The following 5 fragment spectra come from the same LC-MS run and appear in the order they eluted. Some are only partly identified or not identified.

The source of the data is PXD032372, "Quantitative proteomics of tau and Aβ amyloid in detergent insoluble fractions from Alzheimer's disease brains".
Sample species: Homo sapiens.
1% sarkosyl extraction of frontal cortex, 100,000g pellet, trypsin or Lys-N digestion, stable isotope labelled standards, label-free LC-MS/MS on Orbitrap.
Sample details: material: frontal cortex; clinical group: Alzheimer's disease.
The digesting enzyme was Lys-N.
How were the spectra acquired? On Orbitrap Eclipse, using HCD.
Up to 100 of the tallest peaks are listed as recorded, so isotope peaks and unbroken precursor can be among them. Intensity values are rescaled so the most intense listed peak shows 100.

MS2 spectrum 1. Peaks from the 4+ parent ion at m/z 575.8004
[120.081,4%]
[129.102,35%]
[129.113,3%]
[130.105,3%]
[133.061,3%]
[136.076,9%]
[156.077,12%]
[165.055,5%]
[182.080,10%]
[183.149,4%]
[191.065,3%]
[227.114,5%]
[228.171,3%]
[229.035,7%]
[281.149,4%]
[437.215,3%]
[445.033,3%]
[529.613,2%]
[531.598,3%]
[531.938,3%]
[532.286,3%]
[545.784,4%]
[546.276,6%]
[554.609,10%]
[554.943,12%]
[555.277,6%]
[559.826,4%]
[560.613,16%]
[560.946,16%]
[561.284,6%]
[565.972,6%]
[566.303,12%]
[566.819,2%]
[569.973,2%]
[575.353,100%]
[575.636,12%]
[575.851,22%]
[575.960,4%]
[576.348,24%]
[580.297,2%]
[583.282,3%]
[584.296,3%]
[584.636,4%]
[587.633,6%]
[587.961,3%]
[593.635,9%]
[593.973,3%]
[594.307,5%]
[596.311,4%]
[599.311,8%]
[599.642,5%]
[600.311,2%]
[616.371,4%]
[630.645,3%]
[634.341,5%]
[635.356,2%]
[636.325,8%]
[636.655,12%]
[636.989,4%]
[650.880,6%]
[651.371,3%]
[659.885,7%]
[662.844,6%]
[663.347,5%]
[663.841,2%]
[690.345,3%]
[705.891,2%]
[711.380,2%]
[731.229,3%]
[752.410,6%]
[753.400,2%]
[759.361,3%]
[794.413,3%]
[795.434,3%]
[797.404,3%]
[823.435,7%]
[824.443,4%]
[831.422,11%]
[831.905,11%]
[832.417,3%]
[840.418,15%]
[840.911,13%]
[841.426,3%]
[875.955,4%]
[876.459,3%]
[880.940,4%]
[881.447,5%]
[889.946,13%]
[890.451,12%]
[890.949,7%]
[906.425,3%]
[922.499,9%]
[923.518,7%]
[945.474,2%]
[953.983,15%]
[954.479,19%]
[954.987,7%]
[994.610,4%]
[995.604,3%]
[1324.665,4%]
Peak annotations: 954.479 b18²⁺ isotope, 560.613 b16³⁺, 560.946 b16³⁺ isotope, 840.418 b16²⁺, 953.983 b18²⁺, 889.946 b17²⁺, 636.655 b18³⁺ isotope, 890.451 b17²⁺ isotope, 831.422 b16-H2O²⁺, 831.905 b16-NH3²⁺, 182.080 y1, 136.076 imm(Y), 593.635 b17³⁺, 636.325 b18³⁺, 954.987 b18²⁺ 2nd isotope, 890.949 b17²⁺ 2nd isotope, 662.844 b11²⁺, 561.284 b16³⁺ 2nd isotope, 881.447 b17-NH3²⁺, 663.347 b11²⁺ isotope, 594.307 b17³⁺ 2nd isotope, 281.149 y2, 880.940 b17-H2O²⁺, 636.989 b18³⁺ 2nd isotope, 1324.665 b11, 531.598 b15³⁺, 593.973 b17³⁺ isotope, 945.474 b18-NH3²⁺, 711.380 b12²⁺
Best hit: KC[Carbamidomethyl]GSKDNIKH[Carbamidomethyl]VPGGGSVQIVY
Estimated probability: 15%
Alternative assignments: KC[Carbamidomethyl]GSKDNIK[Carbamidomethyl]HVPGGGSVQIVY, probability 5%; KC[Carbamidomethyl]GSKD[Carbamidomethyl]NIKHVPGGGSVQIVY, probability 5%; KC[Carbamidomethyl]GSK[Carbamidomethyl]DNIKHVPGGGSVQIVY, probability 5%

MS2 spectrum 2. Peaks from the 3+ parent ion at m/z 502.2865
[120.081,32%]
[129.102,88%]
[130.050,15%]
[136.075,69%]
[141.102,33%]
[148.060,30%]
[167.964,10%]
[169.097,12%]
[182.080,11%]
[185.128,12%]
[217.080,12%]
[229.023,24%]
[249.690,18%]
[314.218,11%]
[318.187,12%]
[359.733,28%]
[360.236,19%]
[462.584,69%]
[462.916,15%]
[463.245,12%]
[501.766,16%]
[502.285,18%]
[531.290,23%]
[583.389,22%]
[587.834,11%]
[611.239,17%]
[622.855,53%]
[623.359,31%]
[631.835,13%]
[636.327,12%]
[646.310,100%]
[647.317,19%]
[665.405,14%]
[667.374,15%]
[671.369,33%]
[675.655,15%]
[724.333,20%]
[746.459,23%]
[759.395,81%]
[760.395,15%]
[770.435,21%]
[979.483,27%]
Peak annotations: 646.310 y5, 759.395 y6, 136.075 imm(Y), 622.855 b10²⁺, 623.359 b10²⁺ isotope, 148.060 y1, 979.483 y8, 531.290 y4, 746.459 b6, 583.389 b5, 647.317 y5 isotope, 502.285 precursor³⁺, 130.050 y1-H2O, 760.395 y6 isotope, 314.218 b2
Best hit: KK[Carbamidomethyl]LVGYLDRNLE
Estimated probability: 35%
Alternative assignments: [Carbamidomethyl]-KKLVGYLDRNLE, probability 35%

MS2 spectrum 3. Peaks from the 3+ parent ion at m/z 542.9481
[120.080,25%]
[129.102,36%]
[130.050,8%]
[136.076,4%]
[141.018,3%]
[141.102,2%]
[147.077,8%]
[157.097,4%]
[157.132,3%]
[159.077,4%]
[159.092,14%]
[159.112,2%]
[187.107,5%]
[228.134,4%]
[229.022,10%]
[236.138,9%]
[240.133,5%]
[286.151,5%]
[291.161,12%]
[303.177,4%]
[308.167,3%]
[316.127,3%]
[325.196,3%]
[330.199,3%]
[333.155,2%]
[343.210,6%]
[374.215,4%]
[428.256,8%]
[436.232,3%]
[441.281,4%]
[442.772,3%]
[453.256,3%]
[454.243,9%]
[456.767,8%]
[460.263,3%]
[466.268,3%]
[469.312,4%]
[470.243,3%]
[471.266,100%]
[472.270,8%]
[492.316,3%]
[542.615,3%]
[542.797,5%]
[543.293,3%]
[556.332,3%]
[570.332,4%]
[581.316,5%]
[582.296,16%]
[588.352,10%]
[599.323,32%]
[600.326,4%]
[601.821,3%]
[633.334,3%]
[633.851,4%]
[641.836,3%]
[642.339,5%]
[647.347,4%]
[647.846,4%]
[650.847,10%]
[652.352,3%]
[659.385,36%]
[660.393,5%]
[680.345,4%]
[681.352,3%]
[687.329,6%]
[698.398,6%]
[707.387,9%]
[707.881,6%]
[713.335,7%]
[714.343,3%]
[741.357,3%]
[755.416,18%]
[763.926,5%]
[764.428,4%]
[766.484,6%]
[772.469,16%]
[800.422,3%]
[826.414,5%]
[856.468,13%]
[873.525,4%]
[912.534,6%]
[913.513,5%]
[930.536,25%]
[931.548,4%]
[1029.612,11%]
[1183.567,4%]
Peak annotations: 120.080 b2-H2O²⁺, 159.092 imm(W), 130.050 y1-NH3, 147.077 y1, 713.335 y5, 687.329 b6, 826.414 y6, 642.339 y10²⁺ isotope, 913.513 b8, 240.133 b2-NH3, 1183.567 y9, 647.347 b11²⁺, 647.846 b11²⁺ isotope, 641.836 y10²⁺, 714.343 y5 isotope, 800.422 b7, 542.615 precursor³⁺, 316.127 y2-NH3, 333.155 y2
Best hit: KQSVEDILKDHWQ picked at isotope +1
Estimated probability: 99%
Bonds covered: 7 of 12

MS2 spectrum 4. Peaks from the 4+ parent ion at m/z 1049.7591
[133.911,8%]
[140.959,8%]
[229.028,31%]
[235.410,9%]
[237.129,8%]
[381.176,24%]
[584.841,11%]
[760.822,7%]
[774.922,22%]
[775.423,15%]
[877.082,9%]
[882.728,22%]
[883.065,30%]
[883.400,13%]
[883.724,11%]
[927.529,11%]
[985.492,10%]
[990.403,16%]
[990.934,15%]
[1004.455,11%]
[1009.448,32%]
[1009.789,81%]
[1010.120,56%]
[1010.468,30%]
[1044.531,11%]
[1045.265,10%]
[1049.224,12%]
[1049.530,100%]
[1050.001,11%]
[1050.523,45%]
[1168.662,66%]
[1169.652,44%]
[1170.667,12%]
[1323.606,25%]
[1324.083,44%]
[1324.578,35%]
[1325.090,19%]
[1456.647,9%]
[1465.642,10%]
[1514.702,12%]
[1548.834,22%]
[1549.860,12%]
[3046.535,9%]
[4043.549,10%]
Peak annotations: 1009.789 y30³⁺ isotope, 1168.662 b10, 1010.120 y30³⁺ 2nd isotope, 1009.448 y30³⁺, 883.065 y26³⁺ isotope, 1323.606 y26²⁺, 381.176 int(EPPG), 774.922 b14²⁺, 1548.834 b14, 882.728 y26³⁺, 775.423 b14²⁺ isotope, 883.400 y26³⁺ 2nd isotope, 584.841 b10²⁺, 1456.647 y29-NH3²⁺
Best hit: KVNRLLDSLEPPGEPGPSTNIPENDTVDGREEKSASDSSG picked at isotope +2
Estimated probability: 25%
Alternative assignments: KVNRLLDSLEPPGEPGPSTN[Deamidated]IPENDTVDGREEKSASDSSG picked at isotope +1, probability 15%; KVNRLLDSLEPPGEPGPSTNIPEN[Deamidated]DTVDGREEKSASDSSG picked at isotope +1, probability 15%

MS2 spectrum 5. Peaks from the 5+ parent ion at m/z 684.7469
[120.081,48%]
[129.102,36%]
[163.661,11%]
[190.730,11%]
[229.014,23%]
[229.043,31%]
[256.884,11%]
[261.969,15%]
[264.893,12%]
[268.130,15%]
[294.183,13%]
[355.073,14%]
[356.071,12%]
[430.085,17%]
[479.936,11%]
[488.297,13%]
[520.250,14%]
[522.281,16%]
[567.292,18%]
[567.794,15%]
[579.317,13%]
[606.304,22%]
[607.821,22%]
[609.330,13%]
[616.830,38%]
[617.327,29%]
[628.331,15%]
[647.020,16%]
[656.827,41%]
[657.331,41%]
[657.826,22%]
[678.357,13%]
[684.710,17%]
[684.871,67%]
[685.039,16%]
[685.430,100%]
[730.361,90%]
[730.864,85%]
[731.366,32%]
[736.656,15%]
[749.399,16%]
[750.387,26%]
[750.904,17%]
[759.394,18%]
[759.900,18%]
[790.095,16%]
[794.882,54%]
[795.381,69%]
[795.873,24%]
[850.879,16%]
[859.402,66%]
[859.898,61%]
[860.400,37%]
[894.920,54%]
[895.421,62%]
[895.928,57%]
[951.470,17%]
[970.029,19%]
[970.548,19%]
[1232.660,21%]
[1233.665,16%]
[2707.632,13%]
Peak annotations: 730.361 y11²⁺, 730.864 y11²⁺ isotope, 795.381 y12²⁺ isotope, 859.402 y13²⁺, 895.421 y14²⁺ isotope, 859.898 y13²⁺ isotope, 895.928 y14²⁺ 2nd isotope, 894.920 y14²⁺, 794.882 y12²⁺, 120.081 imm(F), 657.331 y10²⁺ isotope, 656.827 y10²⁺, 616.830 b11²⁺, 860.400 y13²⁺ 2nd isotope, 731.366 y11²⁺ 2nd isotope, 617.327 b11²⁺ isotope, 750.387 b14-H2O²⁺, 607.821 b11-H2O²⁺, 606.304 y9²⁺, 1232.660 b11, 759.394 b14²⁺, 567.292 b10²⁺, 759.900 b14²⁺ isotope, 951.470 y15²⁺, 1233.665 b11 isotope, 850.879 y13-NH3²⁺, 567.794 b10²⁺ isotope
Best hit: KEKYSIGEPTVPSTLAEEFTYNPFMRVRE picked at isotope +1
Estimated probability: 90%
Bonds covered: 9 of 28